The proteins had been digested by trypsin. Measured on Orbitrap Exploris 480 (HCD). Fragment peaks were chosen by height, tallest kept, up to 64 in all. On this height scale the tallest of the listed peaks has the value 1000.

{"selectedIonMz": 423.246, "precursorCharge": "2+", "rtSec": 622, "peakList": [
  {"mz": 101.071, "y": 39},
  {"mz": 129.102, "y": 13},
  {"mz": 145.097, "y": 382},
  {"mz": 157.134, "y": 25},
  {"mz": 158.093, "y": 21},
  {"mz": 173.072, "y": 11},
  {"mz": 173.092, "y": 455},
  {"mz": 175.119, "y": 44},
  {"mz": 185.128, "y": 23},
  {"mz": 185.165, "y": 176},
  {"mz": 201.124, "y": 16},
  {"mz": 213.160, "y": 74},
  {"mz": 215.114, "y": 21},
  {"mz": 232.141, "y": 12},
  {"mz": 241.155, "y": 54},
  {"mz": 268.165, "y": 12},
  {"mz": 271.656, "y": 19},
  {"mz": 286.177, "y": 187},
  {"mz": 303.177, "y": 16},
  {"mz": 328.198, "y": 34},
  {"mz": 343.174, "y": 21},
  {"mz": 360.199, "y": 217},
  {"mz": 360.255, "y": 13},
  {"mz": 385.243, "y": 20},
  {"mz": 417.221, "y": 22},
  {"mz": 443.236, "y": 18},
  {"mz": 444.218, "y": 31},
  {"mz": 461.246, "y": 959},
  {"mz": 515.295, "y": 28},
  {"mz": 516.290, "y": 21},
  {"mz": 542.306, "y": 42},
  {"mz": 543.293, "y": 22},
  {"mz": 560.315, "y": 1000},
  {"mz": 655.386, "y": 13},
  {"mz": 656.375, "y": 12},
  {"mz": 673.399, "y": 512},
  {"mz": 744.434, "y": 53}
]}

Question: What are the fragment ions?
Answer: 560.315 = y6+ | 461.246 = y5+ | 673.399 = y7+ | 173.092 = b2+ | 145.097 = a2+ | 360.199 = y4+ | 286.177 = b3+ | 185.165 = internal-IV-CO | 213.160 = internal-IV | 744.434 = y8+ | 175.119 = y1+ | 542.306 = y6-H2O+ | 328.198 = y7-H2O++ | 444.218 = y5-NH3+ | 157.134 = internal-AI-CO | 185.128 = internal-AI | 543.293 = y6-NH3+ | 343.174 = y4-NH3+ | 158.093 = y1-NH3+ | 215.114 = y2-NH3+ | 385.243 = b4+ | 271.656 = y6-H2O++ | 443.236 = y5-H2O+ | 201.124 = internal-VT | 303.177 = y3+ | 655.386 = y7-H2O+ | 268.165 = b3-H2O+ | 656.375 = y7-NH3+ | 232.141 = y2+

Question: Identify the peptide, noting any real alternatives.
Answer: TAIVTGAGR (secure, 99%)

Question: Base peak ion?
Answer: The peak at m/z 560.315 is the ion y6+, which here means the last 6 residues (VTGAGR), charge 1+.

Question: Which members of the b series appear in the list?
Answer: b2, b3 and b4.

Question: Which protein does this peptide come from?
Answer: 3-oxoacyl-[acyl-carrier-protein] reductase (Amuc_0994, B2UQT7), residues 8 to 16.

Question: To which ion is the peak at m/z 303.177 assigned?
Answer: m/z 303.177 is identified as y3+, representing the last 3 residues (AGR), charge 1+.